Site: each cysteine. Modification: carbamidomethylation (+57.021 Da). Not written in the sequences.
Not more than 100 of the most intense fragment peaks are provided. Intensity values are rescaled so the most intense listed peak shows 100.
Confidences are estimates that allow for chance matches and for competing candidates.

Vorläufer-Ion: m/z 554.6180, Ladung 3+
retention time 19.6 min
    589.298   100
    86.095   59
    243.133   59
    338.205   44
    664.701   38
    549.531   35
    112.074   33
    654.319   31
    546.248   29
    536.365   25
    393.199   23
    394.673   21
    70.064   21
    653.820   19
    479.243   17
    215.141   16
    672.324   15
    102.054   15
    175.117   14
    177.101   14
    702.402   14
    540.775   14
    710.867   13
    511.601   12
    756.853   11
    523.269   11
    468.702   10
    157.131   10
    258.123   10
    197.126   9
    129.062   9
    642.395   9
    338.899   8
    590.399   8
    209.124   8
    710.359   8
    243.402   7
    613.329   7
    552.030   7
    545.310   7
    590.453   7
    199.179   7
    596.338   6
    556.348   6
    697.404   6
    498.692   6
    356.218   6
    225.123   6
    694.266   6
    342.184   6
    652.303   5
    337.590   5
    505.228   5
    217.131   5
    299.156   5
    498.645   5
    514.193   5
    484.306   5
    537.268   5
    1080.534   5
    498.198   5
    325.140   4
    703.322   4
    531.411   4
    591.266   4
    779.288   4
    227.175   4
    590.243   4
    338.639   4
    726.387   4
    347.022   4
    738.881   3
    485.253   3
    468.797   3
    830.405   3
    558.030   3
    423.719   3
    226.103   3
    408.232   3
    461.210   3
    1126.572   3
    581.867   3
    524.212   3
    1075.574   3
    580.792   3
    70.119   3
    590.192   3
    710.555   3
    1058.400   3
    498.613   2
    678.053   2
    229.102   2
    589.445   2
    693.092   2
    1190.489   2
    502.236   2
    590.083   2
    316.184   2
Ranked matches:
#1 ELLEPFSSEEAVRR: 90%
Chemical formula: C72H116N20O25; Theoretical neutral mass: 1660.8420 Da; Mass error: -5.9 ppm; Share of listed intensity explained: 40%; Cleavages seen: 7 of 13; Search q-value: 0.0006; Source protein: L-lactate dehydrogenase (LDHAL6B, A0A9L0SXS2); Organism: Equus caballus; Neutral mass: 1660.832 Da
Assigned peaks: 175.117 -> y1, 423.719 -> y7++, 1080.534 -> y9, 540.775 -> y9++, 589.298 -> y10++, 653.820 -> y11++, 710.359 -> y12++, 511.601 -> y13+++, 243.133 -> b2, 356.218 -> b3, 485.253 -> b4, 484.306 -> y4-NH3, 613.329 -> y5-NH3, 580.792 -> y10-NH3++, 225.123 -> b2-H2O, 338.205 -> b3-H2O, 102.054 -> a1, 215.141 -> a2, 70.064 -> imm. P, 86.095 -> imm. L/I

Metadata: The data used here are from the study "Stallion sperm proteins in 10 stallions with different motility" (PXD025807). Sampled organism(s): Equus caballus. Recorded for this sample: material: spermatozoa; method: reversed-phase UHPLC, positive ESI, Q-TOF, auto MS/MS, label-free. Peptides were produced with trypsin as the protease. Which fragmentation method? CID.